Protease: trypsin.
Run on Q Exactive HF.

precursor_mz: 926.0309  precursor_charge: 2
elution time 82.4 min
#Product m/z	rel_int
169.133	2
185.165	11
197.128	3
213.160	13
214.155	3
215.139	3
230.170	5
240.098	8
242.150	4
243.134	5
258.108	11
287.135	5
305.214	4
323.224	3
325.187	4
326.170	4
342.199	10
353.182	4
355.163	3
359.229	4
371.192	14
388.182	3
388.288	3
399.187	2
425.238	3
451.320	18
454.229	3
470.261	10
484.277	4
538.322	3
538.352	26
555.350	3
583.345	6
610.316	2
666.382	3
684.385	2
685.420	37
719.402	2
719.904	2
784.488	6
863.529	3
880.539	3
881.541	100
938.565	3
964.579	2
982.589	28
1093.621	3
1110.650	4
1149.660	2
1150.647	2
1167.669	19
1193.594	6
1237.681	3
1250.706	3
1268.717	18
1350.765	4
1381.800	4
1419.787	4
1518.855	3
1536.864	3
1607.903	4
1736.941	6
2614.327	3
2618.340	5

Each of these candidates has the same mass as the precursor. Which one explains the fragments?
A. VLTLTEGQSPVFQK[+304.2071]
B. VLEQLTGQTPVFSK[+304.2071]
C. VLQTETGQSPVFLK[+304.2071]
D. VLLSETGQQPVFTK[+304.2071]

B fits best.

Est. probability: 99%
Peak assignments: 169.133 -> int. PV-CO, 185.165 -> a2, 197.128 -> int. PV, 213.160 -> b2, 214.155 -> int. QL-CO, 215.139 -> int. LT, 240.098 -> int. EQ-H2O, 242.150 -> int. QL, 243.134 -> int. LE, 258.108 -> int. EQ, 287.135 -> int. TGQ, 305.214 -> cleaved tag, 342.199 -> b3, 353.182 -> int. LEQ-H2O, 371.192 -> int. LEQ, 388.182 -> int. TGQT, 451.320 -> y1, 470.261 -> b4, 484.277 -> int. LEQL, 538.352 -> y2, 555.350 -> a5, 583.345 -> b5, 666.382 -> b6-H2O, 685.420 -> y3, 784.488 -> y4, 863.529 -> y5-H2O, 881.541 -> y5, 964.579 -> y6-H2O, 982.589 -> y6, 1093.621 -> y7-NH3, 1110.650 -> y7, 1149.660 -> y8-H2O, 1150.647 -> y8-NH3, 1167.669 -> y8, 1250.706 -> y9-H2O, 1268.717 -> y9, 1381.800 -> y10